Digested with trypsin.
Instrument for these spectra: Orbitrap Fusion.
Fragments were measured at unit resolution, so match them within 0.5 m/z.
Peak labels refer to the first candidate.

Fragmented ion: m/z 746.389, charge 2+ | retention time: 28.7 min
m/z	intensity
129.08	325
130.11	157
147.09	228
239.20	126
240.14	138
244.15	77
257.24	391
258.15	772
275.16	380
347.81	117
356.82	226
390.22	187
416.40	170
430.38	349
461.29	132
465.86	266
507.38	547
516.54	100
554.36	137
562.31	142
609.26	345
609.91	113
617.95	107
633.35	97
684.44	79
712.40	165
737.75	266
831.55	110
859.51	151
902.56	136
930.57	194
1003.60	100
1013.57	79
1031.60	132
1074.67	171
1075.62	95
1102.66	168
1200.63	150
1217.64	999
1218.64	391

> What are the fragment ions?
147.09 = y1 +K, 275.16 = y2 +Q, 390.22 = y3 +D, 461.29 = y4 +A, 562.31 = y5 +T, 633.35 = y6 +A, 554.36 = b4, 712.40 = b6 +SA, 356.82 = b6^2+, 859.51 = b7 +F, 430.38 = b7^2+, 930.57 = b8 +A, 465.86 = b8^2+, 1031.60 = b9 +T, 516.54 = b9^2+, 1102.66 = b10 +A, 1217.64 = b11 +D, 609.26 = b11^2+, 257.24 = y2-18, 258.15 = y2-17, 1013.57 = b9-18, 1200.63 = b11-17, 684.44 = a6, 902.56 = a8, 1003.60 = a9, 129.08 = a1 or y1-18, 1218.64 = b11 13C

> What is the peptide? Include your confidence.
RLFHSAFATADQK (high)

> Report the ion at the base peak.
The annotation at m/z 1217.64 is b11, which stands for the first 11 residues (RLFHSAFATAD), charge 1+.

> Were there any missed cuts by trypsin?
1 missed: after R1.

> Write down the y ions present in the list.
y1, y2, y3, y4, y5 and y6.